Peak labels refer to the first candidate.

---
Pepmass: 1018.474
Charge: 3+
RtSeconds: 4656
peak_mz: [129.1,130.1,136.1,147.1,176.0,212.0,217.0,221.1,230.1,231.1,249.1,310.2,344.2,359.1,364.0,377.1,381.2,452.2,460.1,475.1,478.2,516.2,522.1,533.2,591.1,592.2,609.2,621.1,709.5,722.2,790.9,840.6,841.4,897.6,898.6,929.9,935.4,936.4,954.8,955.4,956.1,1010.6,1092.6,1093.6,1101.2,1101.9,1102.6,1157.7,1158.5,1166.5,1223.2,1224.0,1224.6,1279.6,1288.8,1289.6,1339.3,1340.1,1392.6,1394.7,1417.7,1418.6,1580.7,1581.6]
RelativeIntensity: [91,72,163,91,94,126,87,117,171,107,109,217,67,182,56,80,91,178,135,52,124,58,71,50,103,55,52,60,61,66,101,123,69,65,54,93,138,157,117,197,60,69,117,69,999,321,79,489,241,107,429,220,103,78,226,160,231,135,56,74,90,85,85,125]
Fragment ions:
- 1101.2: y18(2+)
- 1157.7: y19(2+)
- 1223.2: y20(2+)
- 1339.3: y22(2+)
- 1288.8: y21(2+)
- 310.2: y2
- 955.4: y16(2+)
- 359.1: b3-18
- 452.2: y4
- 136.1: imm(Y)
- 935.4: y9
- 460.1: b4-18
- 478.2: b4
- 840.6: y14(2+)
- 221.1: a2
- 249.1: b2
- 591.1: b5-18
- 790.9: y13(2+)
- 381.2: y3
- 129.1: y1-18
- 147.1: y1
- 1417.7: y12
- 1580.7: y13
- 1418.6: y12 iso1
- 377.1: b3
- 1279.6: y21-18(2+)
- 1010.6: y17-18(2+)
- 722.2: b6-18
- 709.5: y12(2+)
- 364.0: y3-17
- 609.2: b5
Proposed sequence: FTQTMMIYENDVYYYRPGLTDAAYK - 99%
Elemental formula: C140H201N31O42S2
Theoretical neutral mass: 3052.3987 Da
Share of listed intensity explained: 60%
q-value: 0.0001
Precursor neutral mass: 3052.400 Da
Residues whose order the peaks leave open: F1-T2, Y8-E9, N10-D11, Y14-R16, P17-D21

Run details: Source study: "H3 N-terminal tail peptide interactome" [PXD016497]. The specimen is from Xenopus laevis. The sample: material: egg extract; extract: biotinylated H3.3 N-terminal tail peptide pull-down, streptavidin beads. Digested with trypsin. How were the spectra acquired? On Orbitrap Fusion, using HCD. Fragment m/z values are accurate only to about 0.5.